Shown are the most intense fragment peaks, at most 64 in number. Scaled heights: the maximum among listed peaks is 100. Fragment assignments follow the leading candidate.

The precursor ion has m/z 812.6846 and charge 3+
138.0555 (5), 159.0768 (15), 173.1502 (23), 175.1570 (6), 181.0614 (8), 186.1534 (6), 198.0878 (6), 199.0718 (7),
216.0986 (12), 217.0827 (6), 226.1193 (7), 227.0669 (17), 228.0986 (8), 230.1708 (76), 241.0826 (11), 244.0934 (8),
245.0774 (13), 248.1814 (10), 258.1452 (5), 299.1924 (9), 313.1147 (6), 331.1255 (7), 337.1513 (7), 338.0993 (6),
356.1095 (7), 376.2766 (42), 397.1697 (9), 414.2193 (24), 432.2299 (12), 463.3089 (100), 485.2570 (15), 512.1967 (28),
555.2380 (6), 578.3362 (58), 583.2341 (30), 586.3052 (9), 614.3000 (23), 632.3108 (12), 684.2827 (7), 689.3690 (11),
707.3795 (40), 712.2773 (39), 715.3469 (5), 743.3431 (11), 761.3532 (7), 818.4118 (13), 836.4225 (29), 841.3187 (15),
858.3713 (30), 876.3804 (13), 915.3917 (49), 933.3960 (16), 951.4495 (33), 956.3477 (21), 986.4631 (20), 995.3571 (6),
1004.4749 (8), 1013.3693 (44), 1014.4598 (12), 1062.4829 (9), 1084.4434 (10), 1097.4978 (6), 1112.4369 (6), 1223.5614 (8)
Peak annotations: 376.2766 y1 +K[TMT6plex], 463.3089 y2 +S, 578.3362 y3 +D, 707.3795 y4 +E, 836.4225 y5 +E, 951.4495 y6 +D, 1223.5614 y9 +GSQ, 397.1697 b1 +[TMT6plex]-S[Phospho], 512.1967 b2 +D, 583.2341 b3 +A, 712.2773 b4 +E, 841.3187 b5 +E, 956.3477 b6 +D, 1013.3693 b7 +G, 1112.4369 b8 +V, 689.3690 y4-H2O, 818.4118 y5-H2O, 1062.4829 y7-NH3, 414.2193 b2-H3PO4, 485.2570 b3-H3PO4, 614.3000 b4-H3PO4, 743.3431 b5-H3PO4, 858.3713 b6-H3PO4, 915.3917 b7-H3PO4, 995.3571 b7-H2O, 1014.4598 b8-H3PO4, 555.2380 a3, 684.2827 a4, 1084.4434 a8, 159.0768 internal-TG, 198.0878 internal-SQ-H2O, 216.0986 internal-SQ, 217.0827 internal-ED-CO, 227.0669 internal-ED-H2O, 244.0934 internal-QD, 245.0774 internal-ED, 258.1452 internal-GVT, 313.1147 internal-SQD-H2O, 331.1255 internal-SQD, 230.1708 tag ion
Interpretation: [TMT6plex]-S[Phospho]DAEEDGVTGSQDEEDSK[TMT6plex]
ID confidence: 0.99
PTMs: a TMT 6/10/11-plex tag on the N-terminus, phosphorylation on S1 and a TMT 6/10/11-plex tag on K18 | Molecular formula: C88[13C]8H153N22[15N]2O47P | Calculated mass: 2435.0267 Da | Mass error: +2.2 ppm | Matched intensity: 80% | Source protein: Calnexin (Canx, P35564) | Location: 553-570 | Residues whose order the peaks leave open: G10-Q12

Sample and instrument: Derived from Mus musculus. Conditions of this sample: strain: C57BL/6J; material: pancreatic islets.